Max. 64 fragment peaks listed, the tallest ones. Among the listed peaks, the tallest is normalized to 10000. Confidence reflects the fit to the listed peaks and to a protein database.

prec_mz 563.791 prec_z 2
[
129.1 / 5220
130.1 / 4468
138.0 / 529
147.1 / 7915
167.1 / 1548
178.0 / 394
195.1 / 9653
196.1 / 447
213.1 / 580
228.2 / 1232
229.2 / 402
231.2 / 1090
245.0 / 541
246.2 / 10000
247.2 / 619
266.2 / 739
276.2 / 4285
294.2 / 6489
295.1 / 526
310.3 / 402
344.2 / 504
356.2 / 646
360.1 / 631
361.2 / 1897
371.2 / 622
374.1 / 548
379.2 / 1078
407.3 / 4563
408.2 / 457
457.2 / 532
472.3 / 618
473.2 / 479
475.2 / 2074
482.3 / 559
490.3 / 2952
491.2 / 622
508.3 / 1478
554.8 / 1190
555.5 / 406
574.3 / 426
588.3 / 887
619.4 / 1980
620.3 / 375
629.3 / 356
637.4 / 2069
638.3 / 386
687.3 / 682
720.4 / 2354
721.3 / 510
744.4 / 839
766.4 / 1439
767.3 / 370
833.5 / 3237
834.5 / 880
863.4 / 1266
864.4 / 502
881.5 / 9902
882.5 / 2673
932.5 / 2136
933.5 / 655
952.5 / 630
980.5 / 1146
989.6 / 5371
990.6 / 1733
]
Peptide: HGVITEEDVK
Certainty: very strong, 99%
Modified residues: none
Share of listed intensity explained: 84%
Bonds covered: 9 of 9
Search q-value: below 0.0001
Protein's organism: Mycolicibacterium smegmatis
Measured neutral mass: 1125.567 Da
Residues the ladder does not order: none
Ions assigned: y1 (147.1); y2 (246.2); y3 (361.2); y4 (490.3); y5 (619.4); y6 (720.4); y7 (833.5); y8 (932.5); y9 (989.6); b2 (195.1); b3 (294.2); b4 (407.3); b5 (508.3); b6 (637.4); b7 (766.4); b8 (881.5); b9 (980.5); y1-H2O (129.1); y2-H2O (228.2); y3-NH3 (344.2); y4-H2O (472.3); b2-NH3 (178.0); b3-H2O (276.2); b8-H2O (863.4); a2 (167.1); a3 (266.2); a4 (379.2); a9 (952.5); prec-H2O²⁺ (554.8); b4+i (408.2); y4+i (491.2); y5+i (620.3); b6+i (638.3); y6+i (721.3); b7+i (767.3); y7+i (834.5); b8-H2O+i (864.4); b8+i (882.5); y8+i (933.5); y9+i (990.6)

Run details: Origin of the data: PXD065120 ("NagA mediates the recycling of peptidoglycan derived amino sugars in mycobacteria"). Sample source (organism): Mycolicibacterium smegmatis. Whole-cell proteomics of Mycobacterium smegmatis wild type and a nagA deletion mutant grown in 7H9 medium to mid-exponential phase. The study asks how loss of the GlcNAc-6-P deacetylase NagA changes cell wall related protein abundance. The sample was digested using trypsin. Mass spectrometer: Orbitrap Fusion. Expect fragment mass errors of up to 0.5 m/z.